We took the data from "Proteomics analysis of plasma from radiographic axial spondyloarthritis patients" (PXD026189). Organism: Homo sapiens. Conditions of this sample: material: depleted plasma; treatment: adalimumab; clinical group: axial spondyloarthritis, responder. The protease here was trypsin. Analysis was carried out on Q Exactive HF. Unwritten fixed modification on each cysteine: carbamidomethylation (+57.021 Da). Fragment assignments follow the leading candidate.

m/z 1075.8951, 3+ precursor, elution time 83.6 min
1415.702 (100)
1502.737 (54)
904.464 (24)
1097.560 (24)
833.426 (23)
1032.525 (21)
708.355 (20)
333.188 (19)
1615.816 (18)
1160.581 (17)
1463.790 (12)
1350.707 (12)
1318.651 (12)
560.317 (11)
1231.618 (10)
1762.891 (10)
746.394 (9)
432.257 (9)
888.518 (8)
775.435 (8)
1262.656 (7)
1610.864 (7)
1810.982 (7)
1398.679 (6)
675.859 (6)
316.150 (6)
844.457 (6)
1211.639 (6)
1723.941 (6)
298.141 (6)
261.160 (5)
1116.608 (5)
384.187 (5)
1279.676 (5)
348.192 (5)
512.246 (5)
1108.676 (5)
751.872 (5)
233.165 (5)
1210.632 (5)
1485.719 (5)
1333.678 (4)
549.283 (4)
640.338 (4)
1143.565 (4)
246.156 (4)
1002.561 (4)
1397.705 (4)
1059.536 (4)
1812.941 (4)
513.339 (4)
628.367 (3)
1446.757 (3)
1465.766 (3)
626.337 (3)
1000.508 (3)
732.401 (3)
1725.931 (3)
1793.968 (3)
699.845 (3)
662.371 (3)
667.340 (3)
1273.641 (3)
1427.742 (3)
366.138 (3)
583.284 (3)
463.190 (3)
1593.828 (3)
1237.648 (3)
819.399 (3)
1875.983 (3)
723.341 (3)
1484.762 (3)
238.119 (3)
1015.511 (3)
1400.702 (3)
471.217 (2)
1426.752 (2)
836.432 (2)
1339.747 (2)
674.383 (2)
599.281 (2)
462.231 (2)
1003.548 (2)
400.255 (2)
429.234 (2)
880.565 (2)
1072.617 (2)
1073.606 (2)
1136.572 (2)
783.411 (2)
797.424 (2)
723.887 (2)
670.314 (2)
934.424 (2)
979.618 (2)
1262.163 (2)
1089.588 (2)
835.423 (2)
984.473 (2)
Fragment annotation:
m/z 246.156: y2
m/z 333.188: y3
m/z 432.257: y4
m/z 560.317: y5
m/z 746.394: y6
m/z 833.426: y7
m/z 904.464: y8
m/z 1032.525: y9
m/z 1160.581: y10
m/z 1231.618: y11
m/z 1318.651: y12
m/z 1415.702: y13
m/z 708.355: y13 2+
m/z 1502.737: y14
m/z 751.872: y14 2+
m/z 1615.816: y15
m/z 1762.891: y16
m/z 1875.983: y17
m/z 400.255: b4
m/z 513.339: b5
m/z 628.367: b6
m/z 775.435: b7
m/z 888.518: b8
m/z 1002.561: b9
m/z 1116.608: b10
m/z 1279.676: b11
m/z 640.338: b11 2+
m/z 1350.707: b12
m/z 675.859: b12 2+
m/z 1463.790: b13
m/z 732.401: b13 2+
m/z 1610.864: b14
m/z 1723.941: b15
m/z 1810.982: b16
m/z 1333.678: b24 2+
m/z 1397.705: b25 2+
m/z 1143.565: y10-NH3
m/z 1398.679: y13-NH3
m/z 699.845: y13-NH3 2+
m/z 1485.719: y14-NH3
m/z 667.340: b12-NH3 2+
m/z 1446.757: b13-NH3
m/z 723.887: b13-NH3 2+
m/z 1593.828: b14-NH3
m/z 797.424: b14-NH3 2+
m/z 233.165: int. FL-CO
m/z 261.160: int. FL
m/z 348.192: int. YAL
m/z 384.187: int. PSAQ
m/z 512.246: int. PSAQQ
m/z 583.284: int. PSAQQA
Proposed sequence: LTGKIDFLNNYALFLSPSAQQASWQVSAR (very high, 99%)
Modifications: none
Formula: C147H225N39O43
Theoretical neutral mass: 3224.6618 Da
Precursor error: +0.5 ppm
Explained intensity: 75%
Protein match: Apolipoprotein B-100 (APOB, P04114)
Protein positions: 3064-3092
Organism: Homo sapiens
Precursor neutral mass: 3224.663 Da